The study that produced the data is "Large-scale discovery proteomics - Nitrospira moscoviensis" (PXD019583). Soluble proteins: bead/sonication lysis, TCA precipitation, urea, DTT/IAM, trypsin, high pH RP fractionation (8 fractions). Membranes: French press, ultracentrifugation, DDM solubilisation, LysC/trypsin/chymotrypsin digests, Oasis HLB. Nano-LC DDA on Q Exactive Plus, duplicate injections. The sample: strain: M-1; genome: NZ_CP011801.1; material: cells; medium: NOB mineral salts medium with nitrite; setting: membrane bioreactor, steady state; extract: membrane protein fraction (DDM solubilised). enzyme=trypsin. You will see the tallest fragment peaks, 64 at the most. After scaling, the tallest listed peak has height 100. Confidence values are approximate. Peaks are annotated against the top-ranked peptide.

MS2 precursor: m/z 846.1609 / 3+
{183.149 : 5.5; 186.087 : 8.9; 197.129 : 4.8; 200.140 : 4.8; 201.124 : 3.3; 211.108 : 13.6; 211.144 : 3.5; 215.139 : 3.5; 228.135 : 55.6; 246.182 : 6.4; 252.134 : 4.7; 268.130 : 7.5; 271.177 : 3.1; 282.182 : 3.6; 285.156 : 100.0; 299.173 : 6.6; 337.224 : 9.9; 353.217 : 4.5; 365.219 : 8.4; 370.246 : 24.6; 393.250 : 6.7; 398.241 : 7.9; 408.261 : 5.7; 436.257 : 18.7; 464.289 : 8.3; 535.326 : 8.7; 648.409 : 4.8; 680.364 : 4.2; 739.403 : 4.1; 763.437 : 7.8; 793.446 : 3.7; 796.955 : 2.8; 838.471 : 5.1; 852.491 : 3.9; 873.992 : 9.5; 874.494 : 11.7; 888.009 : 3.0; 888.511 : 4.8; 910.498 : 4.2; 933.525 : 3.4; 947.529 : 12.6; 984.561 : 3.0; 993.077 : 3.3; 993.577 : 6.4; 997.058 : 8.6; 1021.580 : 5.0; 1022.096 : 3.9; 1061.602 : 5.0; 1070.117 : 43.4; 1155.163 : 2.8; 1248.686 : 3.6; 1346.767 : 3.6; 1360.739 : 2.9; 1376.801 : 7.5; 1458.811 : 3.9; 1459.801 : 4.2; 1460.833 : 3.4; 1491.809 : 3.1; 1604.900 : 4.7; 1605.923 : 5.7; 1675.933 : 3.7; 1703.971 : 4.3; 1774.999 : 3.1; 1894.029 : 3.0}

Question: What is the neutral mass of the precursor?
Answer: 2535.461 Da, found by subtracting 1.00728 from the m/z and multiplying the difference by 3.

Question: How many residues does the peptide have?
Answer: It contains 24 residues.

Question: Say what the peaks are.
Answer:
- 183.149: IP-CO internal
- 186.087: QG internal
- 197.129: y3²⁺
- 200.140: a2
- 201.124: LS internal
- 211.108: b2-NH3
- 211.144: IP internal
- 228.135: b2
- 246.182: y2
- 252.134: PGP internal
- 268.130: b3-NH3
- 282.182: PLA internal
- 285.156: b3
- 299.173: QGI internal
- 365.219: IPGP internal
- 370.246: a4
- 393.250: y3
- 398.241: b4
- 436.257: PGPLA internal
- 464.289: y4
- 535.326: PGPLAV internal
- 680.364: y6
- 793.446: y7
- 852.491: y15²⁺
- 888.009: y16²⁺
- 888.511: y16²⁺ M+1
- 984.561: y18-NH3²⁺
- 993.077: y18²⁺
- 993.577: y18²⁺ M+1
- 1021.580: y19²⁺
- 1061.602: y20-NH3²⁺
- 1070.117: y20²⁺
- 1155.163: y22²⁺
- 1248.686: y11
- 1376.801: y12
- 1491.809: y13
- 1604.900: y14
- 1703.971: y15
- 1774.999: y16

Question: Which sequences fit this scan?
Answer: VQGIPGPLAVLDKARVELSEAFVK [0.99]